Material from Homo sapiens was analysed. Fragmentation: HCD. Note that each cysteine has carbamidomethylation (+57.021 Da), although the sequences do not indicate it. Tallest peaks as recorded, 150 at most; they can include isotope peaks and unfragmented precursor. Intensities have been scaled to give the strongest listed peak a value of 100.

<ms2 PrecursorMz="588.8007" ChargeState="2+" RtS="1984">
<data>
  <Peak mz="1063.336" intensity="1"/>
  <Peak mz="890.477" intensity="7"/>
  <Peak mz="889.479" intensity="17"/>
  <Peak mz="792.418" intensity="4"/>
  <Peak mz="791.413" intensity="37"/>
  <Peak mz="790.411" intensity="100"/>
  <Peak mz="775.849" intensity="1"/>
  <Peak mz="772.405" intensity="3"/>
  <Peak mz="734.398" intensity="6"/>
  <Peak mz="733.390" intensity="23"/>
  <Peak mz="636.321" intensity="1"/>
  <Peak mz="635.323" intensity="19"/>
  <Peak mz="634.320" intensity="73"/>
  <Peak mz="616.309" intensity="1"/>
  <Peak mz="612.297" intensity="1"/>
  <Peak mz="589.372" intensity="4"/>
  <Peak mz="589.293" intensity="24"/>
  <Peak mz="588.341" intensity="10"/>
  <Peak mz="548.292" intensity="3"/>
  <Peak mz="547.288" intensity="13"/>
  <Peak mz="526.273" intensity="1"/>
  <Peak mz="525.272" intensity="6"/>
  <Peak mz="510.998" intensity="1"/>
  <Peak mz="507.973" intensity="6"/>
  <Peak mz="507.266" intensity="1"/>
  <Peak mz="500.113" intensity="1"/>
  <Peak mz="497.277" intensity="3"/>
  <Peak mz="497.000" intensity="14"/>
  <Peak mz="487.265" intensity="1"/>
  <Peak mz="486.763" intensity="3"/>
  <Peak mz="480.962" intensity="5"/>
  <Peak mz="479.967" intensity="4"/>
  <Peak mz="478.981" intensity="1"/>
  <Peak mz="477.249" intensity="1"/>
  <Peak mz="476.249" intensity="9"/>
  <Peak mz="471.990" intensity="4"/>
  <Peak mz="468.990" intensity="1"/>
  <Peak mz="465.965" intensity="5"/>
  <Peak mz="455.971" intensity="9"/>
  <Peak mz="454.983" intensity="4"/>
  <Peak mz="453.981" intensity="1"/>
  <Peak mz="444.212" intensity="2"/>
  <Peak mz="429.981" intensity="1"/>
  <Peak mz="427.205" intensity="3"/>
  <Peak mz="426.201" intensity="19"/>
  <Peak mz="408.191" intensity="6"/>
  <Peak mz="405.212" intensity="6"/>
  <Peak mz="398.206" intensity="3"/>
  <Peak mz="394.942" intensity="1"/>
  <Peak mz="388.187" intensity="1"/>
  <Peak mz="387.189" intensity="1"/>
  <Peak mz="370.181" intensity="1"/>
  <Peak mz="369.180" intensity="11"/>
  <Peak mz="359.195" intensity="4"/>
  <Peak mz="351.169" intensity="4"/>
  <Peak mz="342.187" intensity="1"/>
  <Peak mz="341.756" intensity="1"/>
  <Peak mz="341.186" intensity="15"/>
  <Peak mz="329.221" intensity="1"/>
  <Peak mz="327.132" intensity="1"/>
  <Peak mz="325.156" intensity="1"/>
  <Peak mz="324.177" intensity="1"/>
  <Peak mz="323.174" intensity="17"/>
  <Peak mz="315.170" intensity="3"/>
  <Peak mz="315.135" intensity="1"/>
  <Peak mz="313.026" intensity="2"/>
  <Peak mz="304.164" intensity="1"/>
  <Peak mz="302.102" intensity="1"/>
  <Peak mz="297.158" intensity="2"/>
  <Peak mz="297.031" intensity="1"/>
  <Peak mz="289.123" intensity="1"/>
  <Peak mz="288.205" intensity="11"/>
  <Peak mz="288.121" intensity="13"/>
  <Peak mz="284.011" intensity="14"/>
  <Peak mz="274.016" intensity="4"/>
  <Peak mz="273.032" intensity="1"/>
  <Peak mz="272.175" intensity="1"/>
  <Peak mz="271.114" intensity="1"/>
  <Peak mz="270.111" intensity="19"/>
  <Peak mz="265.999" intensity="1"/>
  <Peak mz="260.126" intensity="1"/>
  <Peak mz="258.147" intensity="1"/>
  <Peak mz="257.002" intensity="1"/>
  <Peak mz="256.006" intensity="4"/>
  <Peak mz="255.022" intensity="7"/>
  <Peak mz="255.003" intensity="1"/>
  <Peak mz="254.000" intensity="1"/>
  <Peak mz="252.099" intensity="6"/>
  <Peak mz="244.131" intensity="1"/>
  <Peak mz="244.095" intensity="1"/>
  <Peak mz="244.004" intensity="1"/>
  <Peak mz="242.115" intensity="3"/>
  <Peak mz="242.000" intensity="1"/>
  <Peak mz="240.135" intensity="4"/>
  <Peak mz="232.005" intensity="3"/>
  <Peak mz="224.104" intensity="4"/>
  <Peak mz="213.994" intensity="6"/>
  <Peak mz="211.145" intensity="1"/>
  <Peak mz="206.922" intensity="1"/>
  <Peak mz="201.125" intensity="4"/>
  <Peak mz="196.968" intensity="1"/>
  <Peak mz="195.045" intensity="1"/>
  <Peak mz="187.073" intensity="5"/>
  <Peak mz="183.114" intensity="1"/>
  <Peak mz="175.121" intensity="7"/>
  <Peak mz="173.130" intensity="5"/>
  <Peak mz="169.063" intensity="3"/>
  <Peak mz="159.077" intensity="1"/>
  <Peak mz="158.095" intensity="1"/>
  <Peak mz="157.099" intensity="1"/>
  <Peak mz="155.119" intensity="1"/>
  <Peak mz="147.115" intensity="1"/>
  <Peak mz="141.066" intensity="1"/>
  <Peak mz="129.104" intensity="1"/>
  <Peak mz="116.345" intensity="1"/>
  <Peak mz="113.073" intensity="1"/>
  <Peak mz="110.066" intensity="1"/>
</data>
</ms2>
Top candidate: EGTVGVSAATER [99%]
Modifications: none
Molecular formula: C47H81N15O20
Monoisotopic mass: 1175.5782 Da
Precursor mass error: +7.3 ppm
Share of listed intensity explained: 66%
From protein: Alkaline phosphatase, tissue-nonspecific isozyme (ALPL, P05186)
Location: 125-136
Annotated peaks: 129.104 is VG-CO internal, 157.099 is VG internal, 158.095 is y1-NH3, 159.077 is a2, 169.063 is b2-H2O, 173.130 is TV-CO internal, 175.121 is y1, 183.114 is TV-H2O internal, 187.073 is b2, 201.125 is TV internal, 240.135 is GTV-H2O internal, 244.131 is GVS internal, 258.147 is GTV internal, 260.126 is a3, 270.111 is b3-H2O, 271.114 is b3-H2O isotope, 288.121 is b3, 289.123 is b3 isotope, 304.164 is y2, 315.170 is GTVG internal, 359.195 is a4, 369.180 is b4-H2O, 370.181 is b4-H2O isotope, 387.189 is b4, 388.187 is y3-NH3, 405.212 is y3, 426.201 is b5-H2O, 427.205 is b5-H2O isotope, 444.212 is b5, 476.249 is y4, 477.249 is y4 isotope, 486.763 is y10-H2O++, 487.265 is y10-H2O++ isotope, 525.272 is b6-H2O, 526.273 is b6-H2O isotope, 547.288 is y5, 548.292 is y5 isotope, 612.297 is b7-H2O, 616.309 is y6-H2O, 634.320 is y6, 635.323 is y6 isotope, 636.321 is y6 2nd isotope, 733.390 is y7, 734.398 is y7 isotope, 772.405 is y8-H2O, 790.411 is y8, 791.413 is y8 isotope, 792.418 is y8 2nd isotope, 889.479 is y9, 890.477 is y9 isotope